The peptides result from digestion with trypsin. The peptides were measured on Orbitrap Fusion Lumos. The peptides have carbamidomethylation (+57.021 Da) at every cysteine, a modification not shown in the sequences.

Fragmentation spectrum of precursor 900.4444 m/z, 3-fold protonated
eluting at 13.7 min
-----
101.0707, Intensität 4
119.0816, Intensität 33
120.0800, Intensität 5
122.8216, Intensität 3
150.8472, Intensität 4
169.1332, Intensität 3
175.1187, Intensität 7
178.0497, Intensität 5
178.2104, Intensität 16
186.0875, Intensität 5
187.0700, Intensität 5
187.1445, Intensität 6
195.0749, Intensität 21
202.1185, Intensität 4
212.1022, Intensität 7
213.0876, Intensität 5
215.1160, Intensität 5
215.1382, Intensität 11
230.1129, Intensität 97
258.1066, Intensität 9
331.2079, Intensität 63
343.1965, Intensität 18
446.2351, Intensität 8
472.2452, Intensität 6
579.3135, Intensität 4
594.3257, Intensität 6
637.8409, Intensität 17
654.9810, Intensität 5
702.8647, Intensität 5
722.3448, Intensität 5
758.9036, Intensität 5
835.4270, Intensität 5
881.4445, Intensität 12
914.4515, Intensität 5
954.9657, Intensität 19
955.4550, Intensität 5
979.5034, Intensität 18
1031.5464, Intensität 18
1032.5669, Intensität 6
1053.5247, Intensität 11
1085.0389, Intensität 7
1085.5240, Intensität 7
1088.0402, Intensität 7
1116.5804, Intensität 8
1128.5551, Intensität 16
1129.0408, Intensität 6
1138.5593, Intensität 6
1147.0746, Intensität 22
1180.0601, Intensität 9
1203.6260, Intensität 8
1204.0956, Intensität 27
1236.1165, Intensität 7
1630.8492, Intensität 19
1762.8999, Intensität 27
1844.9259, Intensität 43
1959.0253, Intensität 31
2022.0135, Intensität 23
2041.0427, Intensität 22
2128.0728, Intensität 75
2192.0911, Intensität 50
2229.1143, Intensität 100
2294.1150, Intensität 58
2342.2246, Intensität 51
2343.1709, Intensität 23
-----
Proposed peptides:
1) TQLTSM[Oxidation]LM[Oxidation]MNLESRPVIFEDVGR, probability 0.95
Molecular formula: C114H191N31O38S3
Theoretical neutral mass: 2698.3128 Da
Backbone bonds with an ion: 15 of 22
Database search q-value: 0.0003
Precursor neutral mass: 2698.311 Da
Labelled peaks: 175.1187 is y1; 331.2079 is y3; 446.2351 is y4; 722.3448 is y6; 835.4270 is y7; 1031.5464 is y9; 594.3257 is y10++; 637.8409 is y11++; 758.9036 is y13++; 1630.8492 is y14; 881.4445 is y15++; 954.9657 is y16++; 2022.0135 is y17; 230.1129 is b2; 343.1965 is b3; 215.1160 is y2-NH3; 1844.9259 is y16-CH4SO; 212.1022 is b2-H2O; 213.0876 is b2-NH3; 202.1185 is a2; 101.0707 is immonium Q; 120.0800 is immonium F